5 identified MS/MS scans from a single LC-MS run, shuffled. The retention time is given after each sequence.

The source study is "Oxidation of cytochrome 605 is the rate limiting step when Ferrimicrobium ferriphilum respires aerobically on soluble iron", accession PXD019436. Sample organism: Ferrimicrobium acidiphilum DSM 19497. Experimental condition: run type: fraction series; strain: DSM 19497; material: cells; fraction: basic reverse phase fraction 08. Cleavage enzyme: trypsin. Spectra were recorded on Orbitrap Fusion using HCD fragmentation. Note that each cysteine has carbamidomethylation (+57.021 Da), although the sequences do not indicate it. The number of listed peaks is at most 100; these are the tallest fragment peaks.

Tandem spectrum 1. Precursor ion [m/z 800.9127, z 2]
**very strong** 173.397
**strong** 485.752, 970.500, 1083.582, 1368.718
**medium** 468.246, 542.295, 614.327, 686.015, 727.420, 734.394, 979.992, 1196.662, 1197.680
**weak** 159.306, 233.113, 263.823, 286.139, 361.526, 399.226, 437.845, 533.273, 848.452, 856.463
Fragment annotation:
233.113 y2
614.327 b6
727.420 b7
856.463 b8
970.500 b9
485.752 b9^2+
1083.582 b10
542.295 b10^2+
1196.662 b11
1368.718 b13
734.394 b14^2+
286.139 int LGD
399.226 int LLGD
Best candidate: RIAGSELQ[Deamidated]NLLGDVD
How sure: probable
Lower-ranked matches: RIAGSELQN[Deamidated]LLGDVD [outside chance]
Same sequence; the site is what is uncertain.
Elution time: 39.8 minutes

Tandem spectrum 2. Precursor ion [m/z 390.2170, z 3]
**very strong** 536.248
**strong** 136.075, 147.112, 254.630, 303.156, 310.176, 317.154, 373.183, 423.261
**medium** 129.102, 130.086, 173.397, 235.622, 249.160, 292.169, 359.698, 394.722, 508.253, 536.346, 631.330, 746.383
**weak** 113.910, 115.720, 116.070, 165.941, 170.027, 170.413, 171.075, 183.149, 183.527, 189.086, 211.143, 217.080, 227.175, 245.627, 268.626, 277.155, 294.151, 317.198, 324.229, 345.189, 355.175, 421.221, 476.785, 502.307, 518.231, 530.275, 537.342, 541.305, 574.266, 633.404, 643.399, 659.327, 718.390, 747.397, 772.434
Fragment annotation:
147.112 y1
310.176 y2
423.261 y3
536.346 y4
633.404 y5
317.198 y5^2+
476.785 y7^2+
541.305 y8^2+
217.080 b2
373.183 b3
536.248 b4
268.626 b4^2+
317.154 b5^2+
746.383 b6
129.102 y1-H2O
130.086 y1-NH3
355.175 b3-H2O
518.231 b4-H2O
189.086 a2
345.189 a3
508.253 a4
718.390 a6
183.149 int PI-CO
211.143 int PI
227.175 int IL
249.160 int LY-CO
277.155 int LY
324.229 int PIL
136.075 Y immonium
Best candidate: SERYPILYK
How sure: secure
Elution time: 24.5 minutes

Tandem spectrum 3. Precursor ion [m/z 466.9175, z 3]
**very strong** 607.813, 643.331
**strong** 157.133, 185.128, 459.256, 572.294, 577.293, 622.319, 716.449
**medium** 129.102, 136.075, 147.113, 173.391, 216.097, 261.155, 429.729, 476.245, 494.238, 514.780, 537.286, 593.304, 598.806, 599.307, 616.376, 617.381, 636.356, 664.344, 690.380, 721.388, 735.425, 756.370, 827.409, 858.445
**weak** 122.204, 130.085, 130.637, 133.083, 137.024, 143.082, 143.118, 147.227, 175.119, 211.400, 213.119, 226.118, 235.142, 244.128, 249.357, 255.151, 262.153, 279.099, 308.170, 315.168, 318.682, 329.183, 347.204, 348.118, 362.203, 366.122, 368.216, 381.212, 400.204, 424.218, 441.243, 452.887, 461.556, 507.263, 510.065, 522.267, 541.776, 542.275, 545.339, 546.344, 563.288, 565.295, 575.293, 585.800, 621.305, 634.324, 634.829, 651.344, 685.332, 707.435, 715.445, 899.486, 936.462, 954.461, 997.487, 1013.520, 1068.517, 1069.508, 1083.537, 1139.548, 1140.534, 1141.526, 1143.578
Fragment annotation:
147.113 y1
261.155 y2
362.203 y3
459.256 y4
622.319 y5
721.388 y6
858.445 y7
429.729 y7^2+
514.780 y9^2+
1143.578 y10
572.294 y10^2+
607.813 y11^2+
643.331 y12^2+
185.128 b2
129.102 y1-H2O
130.085 y1-NH3
244.128 y2-NH3
441.243 y4-H2O
563.288 y10-H2O^2+
598.806 y11-H2O^2+
634.324 y12-H2O^2+
157.133 a2
143.082 int AA
216.097 int TN
308.170 int GLH
136.075 Y immonium
599.307 y11-H2O^2+ M+1
634.829 y12-H2O^2+ M+1
Best candidate: LAAN[Deamidated]GLHVYPTNK
How sure: secure
Elution time: 24.7 minutes

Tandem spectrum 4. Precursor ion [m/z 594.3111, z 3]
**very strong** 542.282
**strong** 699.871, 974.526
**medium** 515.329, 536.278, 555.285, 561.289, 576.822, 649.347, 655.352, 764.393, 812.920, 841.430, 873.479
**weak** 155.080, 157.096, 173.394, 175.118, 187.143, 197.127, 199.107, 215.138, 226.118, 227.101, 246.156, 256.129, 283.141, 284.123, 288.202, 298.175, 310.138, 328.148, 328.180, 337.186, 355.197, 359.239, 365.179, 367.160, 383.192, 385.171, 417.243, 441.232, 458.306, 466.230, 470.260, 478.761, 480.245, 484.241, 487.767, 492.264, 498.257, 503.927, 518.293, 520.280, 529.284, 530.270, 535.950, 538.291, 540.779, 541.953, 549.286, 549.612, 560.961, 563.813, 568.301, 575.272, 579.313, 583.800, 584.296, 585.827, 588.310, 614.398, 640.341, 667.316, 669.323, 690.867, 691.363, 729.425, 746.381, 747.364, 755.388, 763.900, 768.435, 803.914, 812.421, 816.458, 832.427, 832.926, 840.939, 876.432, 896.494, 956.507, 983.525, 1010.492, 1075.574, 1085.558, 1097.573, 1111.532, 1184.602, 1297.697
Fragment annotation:
175.118 y1
288.202 y2
417.243 y3
518.293 y4
655.352 y5
328.180 y5^2+
768.435 y6
896.494 y7
983.525 y8
492.264 y8^2+
1097.573 y9
549.286 y9^2+
1184.602 y10
1297.697 y11
649.347 y11^2+
699.871 y12^2+
764.393 y13^2+
812.920 y14^2+
542.282 y14^3+
841.430 y15^2+
561.289 y15^3+
157.096 b2
383.192 b4
484.241 b5
747.364 b14^2+
803.914 b15^2+
540.779 y9-NH3^2+
583.800 y10-H2O^2+
584.296 y10-NH3^2+
640.341 y11-H2O^2+
690.867 y12-H2O^2+
691.363 y12-NH3^2+
755.388 y13-H2O^2+
832.427 y15-H2O^2+
365.179 b4-H2O
466.230 b5-H2O
579.313 b6-H2O
355.197 a4
588.310 parent-H2O^3+
155.080 int GP
187.143 int TI-CO
197.127 int TI-H2O
199.107 int PQ[Deamidated]-CO
215.138 int TI
227.101 int PQ[Deamidated]
284.123 int GPQ[Deamidated]
310.138 int PQ[Deamidated]T-H2O
328.148 int PQ[Deamidated]T
385.171 int GPQ[Deamidated]T
441.232 int PQ[Deamidated]TI
832.926 y15-H2O^2+ M+1
Best candidate: VGPQ[Deamidated]TISNSQLHTELR
How sure: secure
Elution time: 26.0 minutes

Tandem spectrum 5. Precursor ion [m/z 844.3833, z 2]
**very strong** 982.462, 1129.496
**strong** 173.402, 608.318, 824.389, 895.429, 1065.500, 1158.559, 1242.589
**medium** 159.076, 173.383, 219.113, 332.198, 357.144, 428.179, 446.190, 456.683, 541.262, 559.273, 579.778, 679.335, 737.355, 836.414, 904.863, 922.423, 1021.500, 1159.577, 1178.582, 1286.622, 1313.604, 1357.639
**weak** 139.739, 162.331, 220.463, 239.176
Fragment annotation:
608.318 y5
737.355 y6
824.389 y7
895.429 y8
982.462 y9
1129.496 y10
1242.589 y11
1313.604 y12
159.076 b2
446.190 b5
559.273 b6
1065.500 y10-CH4SO
1178.582 y11-CH4SO
357.144 b4-H2O
428.179 b5-H2O
541.262 b6-H2O
Best candidate: SATDALM[Oxidation]SASQ[Deamidated]GFTQR
How sure: secure
Elution time: 29.9 minutes